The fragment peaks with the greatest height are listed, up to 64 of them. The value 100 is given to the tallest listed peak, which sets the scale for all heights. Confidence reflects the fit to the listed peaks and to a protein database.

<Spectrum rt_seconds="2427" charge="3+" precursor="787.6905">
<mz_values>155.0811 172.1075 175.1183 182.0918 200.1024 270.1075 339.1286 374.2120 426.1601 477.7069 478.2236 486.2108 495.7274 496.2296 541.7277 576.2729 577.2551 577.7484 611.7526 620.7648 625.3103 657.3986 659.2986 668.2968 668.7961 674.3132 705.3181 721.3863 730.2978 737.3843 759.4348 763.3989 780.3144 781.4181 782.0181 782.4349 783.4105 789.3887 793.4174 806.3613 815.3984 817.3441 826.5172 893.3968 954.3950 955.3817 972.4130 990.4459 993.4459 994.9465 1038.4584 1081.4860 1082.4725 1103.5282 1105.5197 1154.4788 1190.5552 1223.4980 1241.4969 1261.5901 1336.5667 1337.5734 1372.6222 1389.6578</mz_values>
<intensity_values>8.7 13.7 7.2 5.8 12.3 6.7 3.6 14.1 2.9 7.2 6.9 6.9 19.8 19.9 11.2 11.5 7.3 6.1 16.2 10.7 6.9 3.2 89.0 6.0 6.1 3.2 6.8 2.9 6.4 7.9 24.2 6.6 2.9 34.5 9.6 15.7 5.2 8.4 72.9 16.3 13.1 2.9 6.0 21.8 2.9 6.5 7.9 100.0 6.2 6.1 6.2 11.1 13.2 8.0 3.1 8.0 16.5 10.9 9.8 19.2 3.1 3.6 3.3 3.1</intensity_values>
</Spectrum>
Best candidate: QASSSSAESHQASLPSTESDQAR (0.99)
Mods: none
Calculated mass: 2360.0476 Da
Mass error: +0.9 ppm
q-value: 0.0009
Precursor neutral mass: 2360.050 Da
What each peak is:
  175.1183 y1
  374.2120 y3
  576.2729 y5
  705.3181 y6
  806.3613 y7
  893.3968 y8
  990.4459 y9
  495.7274 y9++
  1103.5282 y10
  1190.5552 y11
  1261.5901 y12
  1389.6578 y13
  1081.4860 y21++
  200.1024 b2
  1372.6222 y13-NH3
  182.0918 b2-H2O
  270.1075 b3-NH3
  730.2978 b8-H2O
  954.3950 b10-H2O
  955.3817 b10-NH3
  541.7277 b11-H2O++
  1154.4788 b12-NH3
  1241.4969 b13-NH3
  620.7648 b13-H2O++
  172.1075 a2
  782.0181 prec-NH3+++
  496.2296 y9++ isotope

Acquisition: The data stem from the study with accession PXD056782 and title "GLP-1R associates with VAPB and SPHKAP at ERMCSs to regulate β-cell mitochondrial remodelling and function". Sample from Rattus norvegicus. The sample: material: beta cell line (insulinoma cells); extract: anti-FLAG co-immunoprecipitate, on-bead tryptic digest. The digesting enzyme was trypsin. Setup: Q Exactive, HCD.